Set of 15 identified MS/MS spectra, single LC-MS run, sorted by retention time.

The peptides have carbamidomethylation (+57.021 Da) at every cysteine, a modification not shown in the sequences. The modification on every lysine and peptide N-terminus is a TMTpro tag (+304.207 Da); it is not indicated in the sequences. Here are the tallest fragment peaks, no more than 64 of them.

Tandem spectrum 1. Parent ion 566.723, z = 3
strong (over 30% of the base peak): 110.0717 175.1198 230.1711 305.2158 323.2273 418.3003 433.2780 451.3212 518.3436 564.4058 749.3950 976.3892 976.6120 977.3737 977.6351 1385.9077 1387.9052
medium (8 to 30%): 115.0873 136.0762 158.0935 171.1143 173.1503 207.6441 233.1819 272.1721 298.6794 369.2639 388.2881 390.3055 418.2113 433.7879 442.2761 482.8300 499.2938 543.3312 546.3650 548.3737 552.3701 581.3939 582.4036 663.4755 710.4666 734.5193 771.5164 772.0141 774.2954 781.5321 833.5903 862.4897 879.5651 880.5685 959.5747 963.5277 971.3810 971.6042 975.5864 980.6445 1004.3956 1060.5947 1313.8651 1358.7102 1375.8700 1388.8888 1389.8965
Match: KQVAVLK
Match confidence: 90%
Modifications: only the fixed ones
Intensity explained: 19%
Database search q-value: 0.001
Order not shown by the fragments: none
Fragment matches: 451.3212 y1 +K, 564.4058 y2 +L, 663.4755 y3 +V, 734.5193 y4 +A, 833.5903 y5 +V, 369.2639 b1^2+ +K, 482.8300 b3^2+ +QV, 518.3436 b4^2+ +A, 305.2158 cleaved tag

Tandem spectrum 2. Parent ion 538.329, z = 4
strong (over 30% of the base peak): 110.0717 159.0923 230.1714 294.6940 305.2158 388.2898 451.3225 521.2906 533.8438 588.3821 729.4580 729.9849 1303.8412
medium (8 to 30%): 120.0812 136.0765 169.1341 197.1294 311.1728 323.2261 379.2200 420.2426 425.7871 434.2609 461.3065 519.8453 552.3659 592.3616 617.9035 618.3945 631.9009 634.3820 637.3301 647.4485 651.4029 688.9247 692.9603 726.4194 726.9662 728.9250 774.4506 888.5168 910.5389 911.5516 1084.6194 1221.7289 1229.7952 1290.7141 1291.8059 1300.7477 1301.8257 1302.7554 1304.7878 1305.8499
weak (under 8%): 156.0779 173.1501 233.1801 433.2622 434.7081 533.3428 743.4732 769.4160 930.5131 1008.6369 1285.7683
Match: DTIKPVNWHK
Match confidence: 99%
Modifications: only the fixed ones
Intensity explained: 52%
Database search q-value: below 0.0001
Order not shown by the fragments: P5-V6
Fragment matches: 451.3225 y1 +K, 588.3821 y2 +H, 294.6940 y2^2+, 774.4506 y3 +W, 888.5168 y4 +N, 1084.6194 y6 +PV, 420.2426 b1 +D, 521.2906 b2 +T, 634.3820 b3 +I, 533.8438 b4^2+ +K, 631.9009 b6^2+ +PV, 688.9247 b7^2+ +N, 379.2200 y3-17^2+, 169.1341 internal PV-28, 197.1294 internal PV, 311.1728 internal PVN, 743.4732 internal KPVN, 110.0717 immonium H, 159.0923 immonium W, 305.2158 cleaved tag

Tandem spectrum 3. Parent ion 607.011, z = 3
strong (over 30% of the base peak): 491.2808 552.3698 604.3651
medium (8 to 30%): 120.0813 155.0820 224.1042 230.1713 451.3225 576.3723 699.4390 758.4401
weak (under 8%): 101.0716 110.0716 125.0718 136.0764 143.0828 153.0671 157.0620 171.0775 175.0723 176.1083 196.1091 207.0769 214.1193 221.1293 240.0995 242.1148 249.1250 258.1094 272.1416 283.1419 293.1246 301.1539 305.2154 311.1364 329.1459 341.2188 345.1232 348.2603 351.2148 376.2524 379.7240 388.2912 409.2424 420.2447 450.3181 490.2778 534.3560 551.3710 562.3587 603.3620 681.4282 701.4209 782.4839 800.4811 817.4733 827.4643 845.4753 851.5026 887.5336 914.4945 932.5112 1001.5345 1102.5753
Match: ADLPGSSSTFTK
Match confidence: 99%
Modifications: only the fixed ones
Intensity explained: 82%
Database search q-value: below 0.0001
Order not shown by the fragments: none
Fragment matches: 451.3225 y1 +K, 552.3698 y2 +T, 699.4390 y3 +F, 800.4811 y4 +T, 376.2524 b1 +A, 491.2808 b2 +D, 604.3651 b3 +L, 701.4209 b4 +P, 758.4401 b5 +G, 845.4753 b6 +S, 932.5112 b7 +S, 534.3560 y2-18, 681.4282 y3-18, 341.2188 y3-18^2+, 782.4839 y4-18, 827.4643 b6-18, 914.4945 b7-18, 1001.5345 b8-18, 1102.5753 b9-18, 348.2603 a1, 576.3723 a3, 817.4733 a6, 155.0820 internal PG, 157.0620 internal SS-18, 175.0723 internal SS, 221.1293 internal TF-28, 224.1042 internal PGS-18, 242.1148 internal PGS, 249.1250 internal TF, 329.1459 internal PGSS, 120.0813 immonium F, 305.2154 cleaved tag

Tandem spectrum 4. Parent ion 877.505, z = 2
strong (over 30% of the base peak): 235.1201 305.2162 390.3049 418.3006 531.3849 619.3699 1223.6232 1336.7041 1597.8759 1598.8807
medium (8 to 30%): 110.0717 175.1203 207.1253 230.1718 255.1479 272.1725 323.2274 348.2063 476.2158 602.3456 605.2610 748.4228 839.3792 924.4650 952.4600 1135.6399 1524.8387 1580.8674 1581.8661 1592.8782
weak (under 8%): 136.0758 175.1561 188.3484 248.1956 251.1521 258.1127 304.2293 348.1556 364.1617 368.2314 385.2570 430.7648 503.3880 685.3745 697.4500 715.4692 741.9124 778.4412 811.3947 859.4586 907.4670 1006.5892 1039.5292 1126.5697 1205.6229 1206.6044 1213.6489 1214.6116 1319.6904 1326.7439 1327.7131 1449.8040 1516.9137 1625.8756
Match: ILPSYQEPHLPR
Match confidence: 99%
Modifications: only the fixed ones
Intensity explained: 68%
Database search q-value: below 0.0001
Order not shown by the fragments: Y5-Q6, P8-H9
Fragment matches: 175.1203 y1 +R, 272.1725 y2 +P, 385.2570 y3 +L, 619.3699 y5 +PH, 1039.5292 y8 +YQE, 1126.5697 y9 +S, 1223.6232 y10 +P, 1336.7041 y11 +L, 418.3006 b1 +I, 531.3849 b2 +L, 715.4692 b4 +PS, 1006.5892 b6 +YQ, 1135.6399 b7 +E, 685.3745 b9^2+ +PH, 741.9124 b10^2+ +L, 255.1479 y2-17, 368.2314 y3-17, 602.3456 y5-17, 1205.6229 y10-18, 1206.6044 y10-17, 1319.6904 y11-17, 390.3049 a1, 503.3880 a2, 207.1253 internal PH-28, 235.1201 internal PH, 251.1521 internal HL, 348.1556 internal PSY, 348.2063 internal PHL, 364.1617 internal EPH, 476.2158 internal PSYQ, 605.2610 internal PSYQE, 110.0717 immonium H, 136.0758 immonium Y, 305.2162 cleaved tag

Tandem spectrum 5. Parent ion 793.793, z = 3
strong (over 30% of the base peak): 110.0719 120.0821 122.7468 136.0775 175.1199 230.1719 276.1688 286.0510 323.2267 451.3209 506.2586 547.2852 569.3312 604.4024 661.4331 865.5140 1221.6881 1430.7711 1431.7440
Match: SLVGFGPPVPAKDTETR
Match confidence: 90%
Modifications: only the fixed ones
Intensity explained: 41%
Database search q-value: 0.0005
Order not shown by the fragments: S1-V3, F5-G6, P7-V9, P10-D13, T14-E15
Fragment matches: 175.1199 y1 +R, 276.1688 y2 +T, 506.2586 y4 +TE, 1221.6881 y8, 604.4024 b3 +SLV, 661.4331 b4 +G, 865.5140 b6 +FG, 120.0821 immonium F

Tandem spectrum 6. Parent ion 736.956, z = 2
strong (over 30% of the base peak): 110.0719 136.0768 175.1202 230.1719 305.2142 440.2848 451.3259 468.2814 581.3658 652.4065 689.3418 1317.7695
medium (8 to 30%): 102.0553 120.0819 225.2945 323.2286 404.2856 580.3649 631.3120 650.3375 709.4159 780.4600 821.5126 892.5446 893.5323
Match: YLAGALEK
Match confidence: 99%
Modifications: only the fixed ones
Intensity explained: 62%
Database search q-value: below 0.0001
Order not shown by the fragments: none
Fragment matches: 451.3259 y1 +K, 580.3649 y2 +E, 821.5126 y5 +GAL, 892.5446 y6 +A, 468.2814 b1 +Y, 581.3658 b2 +L, 652.4065 b3 +A, 709.4159 b4 +G, 780.4600 b5 +A, 893.5323 b6 +L, 440.2848 a1, 102.0553 immonium E, 136.0768 immonium Y, 305.2142 cleaved tag

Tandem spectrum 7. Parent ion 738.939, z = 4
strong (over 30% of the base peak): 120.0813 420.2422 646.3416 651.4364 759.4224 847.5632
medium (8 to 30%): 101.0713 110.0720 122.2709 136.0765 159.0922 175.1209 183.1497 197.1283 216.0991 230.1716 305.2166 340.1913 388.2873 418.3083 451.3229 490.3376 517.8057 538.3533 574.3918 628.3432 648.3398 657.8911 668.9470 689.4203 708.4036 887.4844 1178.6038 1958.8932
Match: DPEIQFSGPLEVGKPVTVK
Match confidence: 99%
Modifications: only the fixed ones
Intensity explained: 60%
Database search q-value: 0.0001
Order not shown by the fragments: P2-E3, F6-G8, P9-V12, G13-K14, P15-V16, T17-V18
Fragment matches: 451.3229 y1 +K, 651.4364 y3 +TV, 847.5632 y5 +PV, 668.9470 y7^2+ +GK, 689.4203 y14^3+, 420.2422 b1 +D, 646.3416 b3 +PE, 759.4224 b4 +I, 887.4844 b5 +Q, 1178.6038 b8 +FSG, 197.1283 internal PV, 101.0713 immonium Q, 120.0813 immonium F, 305.2166 cleaved tag

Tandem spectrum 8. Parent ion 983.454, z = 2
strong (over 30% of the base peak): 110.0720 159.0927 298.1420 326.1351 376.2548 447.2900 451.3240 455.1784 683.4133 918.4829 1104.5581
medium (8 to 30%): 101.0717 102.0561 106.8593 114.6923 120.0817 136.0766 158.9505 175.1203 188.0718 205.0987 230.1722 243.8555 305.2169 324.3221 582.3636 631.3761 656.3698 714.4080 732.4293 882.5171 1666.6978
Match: AAPSTADEGWDNQNW
Match confidence: 99%
Modifications: only the fixed ones
Intensity explained: 48%
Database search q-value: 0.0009
Order not shown by the fragments: P3-S4, A6-D7, E8-G9, W10-N14
Fragment matches: 205.0987 y1 +W, 376.2548 b1 +A, 447.2900 b2 +A, 631.3761 b4 +PS, 732.4293 b5 +T, 918.4829 b7 +AD, 1104.5581 b9 +EG, 714.4080 b5-18, 101.0717 immonium Q, 102.0561 immonium E, 159.0927 immonium W, 305.2169 cleaved tag

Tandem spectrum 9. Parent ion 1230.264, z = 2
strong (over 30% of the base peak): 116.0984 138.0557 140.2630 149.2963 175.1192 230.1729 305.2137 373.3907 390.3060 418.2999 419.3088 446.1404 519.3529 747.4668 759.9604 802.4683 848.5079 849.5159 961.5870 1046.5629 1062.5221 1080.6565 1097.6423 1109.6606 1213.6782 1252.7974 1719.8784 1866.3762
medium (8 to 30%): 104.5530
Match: LTLDTIFVPNTGKK
Match confidence: 90%
Modifications: only the fixed ones
Intensity explained: 36%
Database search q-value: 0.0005
Order not shown by the fragments: L3-D4, F7-V8, P9-K14
Fragment matches: 1252.7974 y6, 418.2999 b1 +L, 519.3529 b2 +T, 747.4668 b4 +LD, 848.5079 b5 +T, 961.5870 b6 +I, 390.3060 a1, 305.2137 cleaved tag

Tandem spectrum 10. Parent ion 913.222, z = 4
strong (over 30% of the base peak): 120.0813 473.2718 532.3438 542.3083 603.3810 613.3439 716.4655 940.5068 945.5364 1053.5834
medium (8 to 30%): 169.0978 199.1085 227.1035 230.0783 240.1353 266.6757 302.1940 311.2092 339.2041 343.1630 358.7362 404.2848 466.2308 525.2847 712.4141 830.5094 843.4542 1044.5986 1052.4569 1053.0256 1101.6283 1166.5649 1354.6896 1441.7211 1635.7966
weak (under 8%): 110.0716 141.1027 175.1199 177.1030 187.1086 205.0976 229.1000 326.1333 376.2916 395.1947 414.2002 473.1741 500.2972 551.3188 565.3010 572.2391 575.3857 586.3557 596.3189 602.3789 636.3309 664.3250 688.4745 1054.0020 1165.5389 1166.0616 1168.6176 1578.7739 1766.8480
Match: VQALNDVGFAPEPAAVMGHSGEDLPMVAPGNVR
Match confidence: 99%
Modifications: only the fixed ones
Intensity explained: 85%
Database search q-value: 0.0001
Order not shown by the fragments: F9-A10, P11-E12, P13-V16, G21-E22, P29-V32
Fragment matches: 175.1199 y1 +R, 542.3083 y5, 613.3439 y6 +A, 712.4141 y7 +V, 843.4542 y8 +M, 940.5068 y9 +P, 1053.5834 y10 +L, 1168.6176 y11 +D, 1354.6896 y13 +GE, 1441.7211 y14 +S, 1578.7739 y15 +H, 1635.7966 y16 +G, 1766.8480 y17 +M, 1053.0256 y21^2+, 1166.0616 y23^2+ +PE, 404.2848 b1 +V, 532.3438 b2 +Q, 603.3810 b3 +A, 716.4655 b4 +L, 830.5094 b5 +N, 945.5364 b6 +D, 1044.5986 b7 +V, 1101.6283 b8 +G, 525.2847 y5-17, 596.3189 y6-17, 586.3557 b3-17, 376.2916 a1, 575.3857 a3, 688.4745 a4, 141.1027 internal AP-28, 169.0978 internal AP, 177.1030 internal GF-28, 199.1085 internal PE-28, 205.0976 internal GF, 227.1035 internal PE, 229.1000 internal PM, 230.0783 internal ND, 240.1353 internal PAA, 339.2041 internal PAAV, 343.1630 internal LND, 395.1947 internal APEP, 414.2002 internal ALND, 466.2308 internal PEPAA, 565.3010 internal PEPAAV, 110.0716 immonium H, 120.0813 immonium F, 1166.5649 y23^2+ isotope

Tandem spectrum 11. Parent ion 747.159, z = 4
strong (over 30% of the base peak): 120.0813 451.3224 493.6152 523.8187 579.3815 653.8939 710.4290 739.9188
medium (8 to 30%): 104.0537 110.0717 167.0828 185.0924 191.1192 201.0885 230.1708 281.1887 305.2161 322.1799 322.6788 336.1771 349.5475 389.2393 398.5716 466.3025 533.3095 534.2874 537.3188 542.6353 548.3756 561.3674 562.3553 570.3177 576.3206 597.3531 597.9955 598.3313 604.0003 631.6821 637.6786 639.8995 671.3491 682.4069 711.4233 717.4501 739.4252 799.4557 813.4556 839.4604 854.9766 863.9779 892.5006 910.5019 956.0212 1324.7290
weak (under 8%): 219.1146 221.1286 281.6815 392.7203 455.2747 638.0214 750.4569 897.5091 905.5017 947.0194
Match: GKHDFIGDFTTTFAEMQK
Match confidence: 99%
Modifications: only the fixed ones
Intensity explained: 70%
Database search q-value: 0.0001
Order not shown by the fragments: G1-H3, T11-F13
Fragment matches: 451.3224 y1 +K, 579.3815 y2 +Q, 710.4290 y3 +M, 839.4604 y4 +E, 910.5019 y5 +A, 466.3025 b3^2+ +GKH, 523.8187 b4^2+ +D, 349.5475 b4^3+, 597.3531 b5^2+ +F, 398.5716 b5^3+, 653.8939 b6^2+ +I, 682.4069 b7^2+ +G, 455.2747 b7^3+, 739.9188 b8^2+ +D, 493.6152 b8^3+, 813.4556 b9^2+ +F, 542.6353 b9^3+, 863.9779 b10^2+ +T, 576.3206 b10^3+, 561.3674 y2-18, 562.3553 y2-17, 281.6815 y2-17^2+, 892.5006 y5-18, 854.9766 b10-18^2+, 905.5017 b11-18^2+, 956.0212 b12-18^2+, 191.1192 internal FA-28, 201.0885 internal AE, 219.1146 internal FA, 104.0537 immonium M, 110.0717 immonium H, 120.0813 immonium F, 305.2161 cleaved tag

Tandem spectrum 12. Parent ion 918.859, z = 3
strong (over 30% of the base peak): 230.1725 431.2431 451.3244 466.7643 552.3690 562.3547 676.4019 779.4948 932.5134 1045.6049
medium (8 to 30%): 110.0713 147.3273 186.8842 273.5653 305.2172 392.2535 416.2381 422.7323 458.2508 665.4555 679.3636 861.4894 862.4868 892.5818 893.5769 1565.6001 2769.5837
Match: SGLNQGAISSLQSSDILNLTK
Match confidence: 99%
Modifications: only the fixed ones
Intensity explained: 56%
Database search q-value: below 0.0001
Order not shown by the fragments: G2-L3, Q5-G6, S9-I16
Fragment matches: 451.3244 y1 +K, 552.3690 y2 +T, 665.4555 y3 +L, 779.4948 y4 +N, 892.5818 y5 +L, 392.2535 b1 +S, 562.3547 b3 +GL, 676.4019 b4 +N, 861.4894 b6 +QG, 932.5134 b7 +A, 1045.6049 b8 +I, 305.2172 cleaved tag

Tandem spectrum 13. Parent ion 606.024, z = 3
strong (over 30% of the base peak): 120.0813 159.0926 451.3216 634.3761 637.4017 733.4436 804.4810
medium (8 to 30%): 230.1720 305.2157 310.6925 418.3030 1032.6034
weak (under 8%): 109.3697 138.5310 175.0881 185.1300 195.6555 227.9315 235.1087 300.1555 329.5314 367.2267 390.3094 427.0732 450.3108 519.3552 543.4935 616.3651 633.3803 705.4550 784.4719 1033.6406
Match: ITDVALDFWK
Match confidence: 99%
Modifications: only the fixed ones
Intensity explained: 87%
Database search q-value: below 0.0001
Order not shown by the fragments: L6-D7
Fragment matches: 451.3216 y1 +K, 637.4017 y2 +W, 784.4719 y3 +F, 418.3030 b1 +I, 519.3552 b2 +T, 634.3761 b3 +D, 733.4436 b4 +V, 804.4810 b5 +A, 1032.6034 b7 +LD, 310.6925 y2-17^2+, 616.3651 b3-18, 390.3094 a1, 705.4550 a4, 185.1300 internal AL, 300.1555 internal ALD, 120.0813 immonium F, 159.0926 immonium W, 305.2157 cleaved tag

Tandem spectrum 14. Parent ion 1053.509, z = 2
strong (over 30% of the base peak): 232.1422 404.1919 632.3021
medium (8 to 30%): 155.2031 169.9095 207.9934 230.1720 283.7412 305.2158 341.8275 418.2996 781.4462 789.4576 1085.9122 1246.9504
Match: LNWAFEMYDLDGDGR
Match confidence: 90%
Modifications: only the fixed ones
Intensity explained: 64%
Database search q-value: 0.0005
Order not shown by the fragments: N2-A4, F5-D9, L10-D11, G12-D13, G14-R15
Fragment matches: 232.1422 y2 +GR, 404.1919 y4 +GD, 632.3021 y6 +LD, 418.2996 b1 +L, 789.4576 b4 +NWA, 305.2158 cleaved tag

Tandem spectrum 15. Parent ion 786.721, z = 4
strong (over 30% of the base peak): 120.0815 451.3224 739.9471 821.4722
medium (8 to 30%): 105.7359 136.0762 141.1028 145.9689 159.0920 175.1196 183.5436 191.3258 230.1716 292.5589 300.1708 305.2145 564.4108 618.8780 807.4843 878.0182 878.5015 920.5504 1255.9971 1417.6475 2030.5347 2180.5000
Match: LEKEQLEYIIVELQDQLK
Match confidence: 90%
Modifications: only the fixed ones
Intensity explained: 55%
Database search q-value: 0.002
Order not shown by the fragments: L1-Q5, L6-E7, I10-Q14, D15-Q16
Fragment matches: 451.3224 y1 +K, 564.4108 y2 +L, 807.4843 y4 +DQ, 618.8780 b5^2+, 739.9471 b7^2+ +LE, 821.4722 b8^2+ +Y, 878.0182 b9^2+ +I, 136.0762 immonium Y, 305.2145 cleaved tag

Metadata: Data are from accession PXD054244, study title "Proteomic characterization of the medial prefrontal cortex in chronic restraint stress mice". Sample from Mus musculus. Experimental condition: material: medial prefrontal cortex. enzyme=trypsin. The measurements were made on Orbitrap Fusion Lumos.